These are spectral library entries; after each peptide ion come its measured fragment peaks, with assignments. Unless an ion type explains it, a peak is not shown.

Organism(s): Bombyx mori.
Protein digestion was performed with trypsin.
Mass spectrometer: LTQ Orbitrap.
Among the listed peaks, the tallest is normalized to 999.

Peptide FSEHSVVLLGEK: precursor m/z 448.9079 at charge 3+
333.175 709 y3
384.686 193 b7-H2O++
506.777 158 b9++
535.286 164 b10++
546.803 413 y10-H2O++
555.809 340 y10++
559.342 971 y5
590.319 346 y11-H2O++
599.324 999 y11++
658.411 441 y6
786.374 279 b7
899.459 187 b8
P(correct): 0.99

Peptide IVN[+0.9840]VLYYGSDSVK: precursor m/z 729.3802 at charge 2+
535.273 136 y5
540.336 422 b5
592.291 690 y6
703.401 365 b6
755.355 693 y7
866.463 332 b7
918.418 999 y8
1031.500 450 y9
1245.599 320 y11
P(correct): 0.98